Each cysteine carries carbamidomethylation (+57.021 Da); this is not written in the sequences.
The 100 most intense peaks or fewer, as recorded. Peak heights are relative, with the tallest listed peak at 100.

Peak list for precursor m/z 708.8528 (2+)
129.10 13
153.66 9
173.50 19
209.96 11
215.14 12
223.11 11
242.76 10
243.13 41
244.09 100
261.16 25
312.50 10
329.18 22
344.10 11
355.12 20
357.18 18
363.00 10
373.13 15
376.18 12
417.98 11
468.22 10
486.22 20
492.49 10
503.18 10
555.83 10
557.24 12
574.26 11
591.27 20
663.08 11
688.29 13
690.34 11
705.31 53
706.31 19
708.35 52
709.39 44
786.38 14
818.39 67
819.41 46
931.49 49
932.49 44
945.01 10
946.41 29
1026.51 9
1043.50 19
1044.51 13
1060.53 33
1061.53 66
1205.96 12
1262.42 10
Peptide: GGEIEILNNTDNK
Conf.: 99%
Molecular formula: C58H97N17O24
Error: +1.3 ppm
Explained intensity: 54%
Bonds covered: 8 of 12
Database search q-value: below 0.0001
Protein match: Ras GTPase-activating-like protein IQGAP2 (Iqgap2, Q3UQ44)
Peak identities: b3 = 244.09, y7 = 818.39, y6 = 705.31, y8 = 931.49, y8+i = 932.49, internal-EI = 243.13, y9 = 1060.53, y2 = 261.16, a4 = 329.18, b5 = 486.22, y5 = 591.27, y6+i = 706.31, y9-NH3 = 1043.50, b4 = 357.18, y6-NH3 = 688.29, y1-H2O = 129.10, internal-EI-CO = 215.14, y3 = 376.18, y5-NH3 = 574.26

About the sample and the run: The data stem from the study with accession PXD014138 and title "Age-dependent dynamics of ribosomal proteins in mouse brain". The analysed material came from Mus musculus. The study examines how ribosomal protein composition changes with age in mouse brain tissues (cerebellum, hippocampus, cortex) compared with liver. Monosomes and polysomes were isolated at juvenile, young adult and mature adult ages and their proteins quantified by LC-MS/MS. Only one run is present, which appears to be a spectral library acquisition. Experimental condition: strain: CD-1 IGS. Proteins were digested with trypsin. The data come from Orbitrap Fusion.